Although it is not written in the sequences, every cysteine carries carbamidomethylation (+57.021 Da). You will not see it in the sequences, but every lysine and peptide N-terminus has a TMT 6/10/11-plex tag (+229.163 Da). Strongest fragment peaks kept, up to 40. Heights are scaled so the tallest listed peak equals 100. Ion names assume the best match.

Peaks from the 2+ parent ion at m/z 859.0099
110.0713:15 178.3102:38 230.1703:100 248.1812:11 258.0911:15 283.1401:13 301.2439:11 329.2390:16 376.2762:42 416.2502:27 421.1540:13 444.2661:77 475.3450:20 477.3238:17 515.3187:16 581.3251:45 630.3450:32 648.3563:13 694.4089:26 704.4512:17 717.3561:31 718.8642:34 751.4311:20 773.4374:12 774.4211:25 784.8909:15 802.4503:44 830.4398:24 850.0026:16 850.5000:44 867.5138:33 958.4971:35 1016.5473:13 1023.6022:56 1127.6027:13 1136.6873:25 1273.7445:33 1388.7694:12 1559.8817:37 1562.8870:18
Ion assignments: 110.0713 is H immonium | 230.1703 is intact tag | 301.2439 is a1+ | 329.2390 is b1+ | 376.2762 is y1+ | 444.2661 is b2+ | 477.3238 is y2+ | 581.3251 is b3+ | 694.4089 is b4+ | 704.4512 is y4+ | 751.4311 is b5+ | 850.0026 is p-H2O++ | 850.5000 is b6+ | 867.5138 is y5+ | 1023.6022 is y7+ | 1127.6027 is b8+ | 1136.6873 is y8+ | 1273.7445 is y9+ | 1388.7694 is y10+
Suggested sequence: VDHLGVYNLTK
Estimated confidence: 99%
Calculated monoisotopic mass: 1715.9976 Da
Backbone bonds with an ion: 10 of 10
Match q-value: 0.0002
Measured neutral mass: 1716.005 Da
Residues the ladder does not order: none

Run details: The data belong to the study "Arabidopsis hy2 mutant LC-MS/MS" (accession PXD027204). The sample material stems from Arabidopsis thaliana. Sample conditions: strain: Col-4; material: seedlings; genotype: wild type; medium: half-strength Murashige and Skoog, 1% sucrose, agar; fraction: 5. The digesting enzyme was trypsin. The instrument was Orbitrap Fusion Lumos, and the fragmentation method was HCD.